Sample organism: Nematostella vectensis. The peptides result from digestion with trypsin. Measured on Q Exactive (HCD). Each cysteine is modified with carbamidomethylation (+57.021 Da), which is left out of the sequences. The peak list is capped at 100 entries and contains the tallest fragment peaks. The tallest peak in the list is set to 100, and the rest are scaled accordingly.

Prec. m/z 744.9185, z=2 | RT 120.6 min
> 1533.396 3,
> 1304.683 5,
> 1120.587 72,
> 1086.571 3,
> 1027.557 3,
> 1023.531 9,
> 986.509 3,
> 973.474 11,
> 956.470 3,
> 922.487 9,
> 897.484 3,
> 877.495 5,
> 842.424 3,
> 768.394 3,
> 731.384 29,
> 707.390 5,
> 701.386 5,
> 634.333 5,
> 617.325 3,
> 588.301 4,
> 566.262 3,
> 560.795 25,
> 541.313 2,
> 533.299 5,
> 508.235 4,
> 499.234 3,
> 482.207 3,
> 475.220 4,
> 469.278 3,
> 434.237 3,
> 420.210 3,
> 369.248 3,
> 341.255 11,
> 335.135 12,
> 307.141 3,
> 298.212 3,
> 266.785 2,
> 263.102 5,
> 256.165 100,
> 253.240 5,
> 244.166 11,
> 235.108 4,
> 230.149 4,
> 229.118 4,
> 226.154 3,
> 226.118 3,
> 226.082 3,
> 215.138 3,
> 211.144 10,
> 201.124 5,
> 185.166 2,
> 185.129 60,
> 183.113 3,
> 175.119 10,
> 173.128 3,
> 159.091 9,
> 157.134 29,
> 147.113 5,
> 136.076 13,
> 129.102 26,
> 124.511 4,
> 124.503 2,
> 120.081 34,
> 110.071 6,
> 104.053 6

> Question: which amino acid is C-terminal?
K (lysine).

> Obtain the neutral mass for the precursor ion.
It is 1487.822 Da, since (m/z − 1.00728) × 2 gives that value.

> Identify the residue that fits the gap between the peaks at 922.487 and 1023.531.
The peaks are 101.044 apart, matching threonine (T) with residue mass 101.048.

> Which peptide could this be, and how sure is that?
ALALPTFEILSGEK
Conf.: 99%

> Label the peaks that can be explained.
120.08 F immonium; 129.10 y1-H2O; 147.11 y1; 157.13 a2; 173.13 int. LS-CO; 183.11 int. LS-H2O; 185.13 b2; 201.12 int. LS; 211.14 int. LP; 256.17 b3; 298.21 int. LAL; 341.26 a4; 369.25 b4; 420.21 y4; 475.22 int. PTFE; 533.30 y5; 560.80 y10^2; 588.30 int. PTFEI; 701.39 int. PTFEIL; 922.49 y8; 1023.53 y9; 1120.59 y10

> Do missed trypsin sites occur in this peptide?
No missed sites.